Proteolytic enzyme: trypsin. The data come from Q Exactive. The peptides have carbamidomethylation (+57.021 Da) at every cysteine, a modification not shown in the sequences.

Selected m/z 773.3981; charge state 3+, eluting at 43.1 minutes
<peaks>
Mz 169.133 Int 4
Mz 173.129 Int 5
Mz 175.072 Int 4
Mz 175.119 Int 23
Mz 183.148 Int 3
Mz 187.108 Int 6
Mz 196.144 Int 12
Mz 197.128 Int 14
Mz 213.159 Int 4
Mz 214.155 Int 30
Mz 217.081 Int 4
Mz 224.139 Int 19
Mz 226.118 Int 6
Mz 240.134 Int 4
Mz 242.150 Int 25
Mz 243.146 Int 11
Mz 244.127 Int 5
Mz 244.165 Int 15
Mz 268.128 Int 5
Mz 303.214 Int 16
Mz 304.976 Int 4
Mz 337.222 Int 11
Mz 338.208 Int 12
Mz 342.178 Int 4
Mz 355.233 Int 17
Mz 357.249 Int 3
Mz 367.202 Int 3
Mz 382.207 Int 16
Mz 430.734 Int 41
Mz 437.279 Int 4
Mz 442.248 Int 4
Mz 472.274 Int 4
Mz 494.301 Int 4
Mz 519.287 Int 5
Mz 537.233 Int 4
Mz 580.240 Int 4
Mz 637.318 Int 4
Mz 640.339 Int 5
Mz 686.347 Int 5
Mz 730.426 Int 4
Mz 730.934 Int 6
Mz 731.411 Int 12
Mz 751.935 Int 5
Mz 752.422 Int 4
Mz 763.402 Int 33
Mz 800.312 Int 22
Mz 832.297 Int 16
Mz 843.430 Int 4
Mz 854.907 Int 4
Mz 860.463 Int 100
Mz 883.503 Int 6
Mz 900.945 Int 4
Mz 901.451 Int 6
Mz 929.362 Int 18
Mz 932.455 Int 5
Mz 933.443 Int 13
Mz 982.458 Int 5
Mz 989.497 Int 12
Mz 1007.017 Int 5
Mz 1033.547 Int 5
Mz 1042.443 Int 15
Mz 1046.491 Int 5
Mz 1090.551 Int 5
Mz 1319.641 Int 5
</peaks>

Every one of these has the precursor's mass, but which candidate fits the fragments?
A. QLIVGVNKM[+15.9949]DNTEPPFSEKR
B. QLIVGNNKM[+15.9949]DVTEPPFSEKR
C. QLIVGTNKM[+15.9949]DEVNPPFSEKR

Option A, QLIVGVNKM[+15.9949]DNTEPPFSEKR. Matched b and y ion counts: 13 for A, 11 for B and 9 for C.

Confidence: 99%
Fragment assignments:
175.119,y1
213.159,int. IV
214.155,a2
217.081,int. SE
224.139,b2-H2O
242.150,b2
243.146,int. NK
303.214,y2
337.222,b3-H2O
338.208,b3-NH3
342.178,int. PPF
355.233,b3
382.207,y6 2+
430.734,y7 2+
437.279,b4-NH3
494.301,b5-NH3
519.287,y4
686.347,int. PPFSEK
763.402,y6
843.430,y7-NH3
854.907,y14 2+
860.463,y7
989.497,y8
1090.551,y9
1319.641,y11